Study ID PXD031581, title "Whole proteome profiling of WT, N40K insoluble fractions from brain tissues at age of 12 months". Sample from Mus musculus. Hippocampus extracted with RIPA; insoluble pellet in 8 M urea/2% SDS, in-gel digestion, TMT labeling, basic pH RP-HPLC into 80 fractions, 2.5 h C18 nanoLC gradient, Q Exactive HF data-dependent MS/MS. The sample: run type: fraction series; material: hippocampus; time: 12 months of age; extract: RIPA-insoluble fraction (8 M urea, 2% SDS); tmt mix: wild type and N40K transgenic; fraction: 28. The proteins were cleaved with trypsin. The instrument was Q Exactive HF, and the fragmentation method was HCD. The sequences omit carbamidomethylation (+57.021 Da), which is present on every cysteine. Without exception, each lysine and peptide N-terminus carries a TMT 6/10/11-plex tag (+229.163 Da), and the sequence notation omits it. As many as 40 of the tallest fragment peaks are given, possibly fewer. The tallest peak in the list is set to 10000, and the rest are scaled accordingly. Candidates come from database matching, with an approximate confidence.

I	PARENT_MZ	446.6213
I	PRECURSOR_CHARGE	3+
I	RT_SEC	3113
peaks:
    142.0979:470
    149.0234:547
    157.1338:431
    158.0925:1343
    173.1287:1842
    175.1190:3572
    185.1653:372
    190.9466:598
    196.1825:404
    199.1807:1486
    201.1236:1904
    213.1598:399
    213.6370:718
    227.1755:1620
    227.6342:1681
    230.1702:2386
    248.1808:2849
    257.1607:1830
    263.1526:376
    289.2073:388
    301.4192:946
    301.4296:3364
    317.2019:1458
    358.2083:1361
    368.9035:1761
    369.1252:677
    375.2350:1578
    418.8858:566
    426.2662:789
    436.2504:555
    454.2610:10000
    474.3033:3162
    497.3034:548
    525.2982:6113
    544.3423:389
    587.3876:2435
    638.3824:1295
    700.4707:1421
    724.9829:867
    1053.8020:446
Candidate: SHALLIVTVR, 0.99
Modified residues: only the fixed ones; Formula: C58[13C]4H109N16[15N]O15; Precursor mass error: +2.0 ppm; Backbone bonds with an ion: 8 of 9; Observed mass: 1336.842 Da; Order not shown by the fragments: T8-V9
Fragment ions: {"175.1190": "y1+", "375.2350": "y3+", "474.3033": "y4+", "587.3876": "y5+", "700.4707": "y6+", "317.2019": "b1+", "454.2610": "b2+", "227.6342": "b2++", "525.2982": "b3+", "263.1526": "b3++", "638.3824": "b4+", "158.0925": "y1-NH3+", "257.1607": "y2-NH3+", "358.2083": "y3-NH3+", "436.2504": "b2-H2O+", "289.2073": "a1+", "426.2662": "a2+", "497.3034": "a3+", "173.1287": "int. VT-CO", "185.1653": "int. IV-CO", "199.1807": "int. LL-CO", "201.1236": "int. VT", "213.1598": "int. IV", "227.1755": "int. LL", "230.1702": "tag ion"}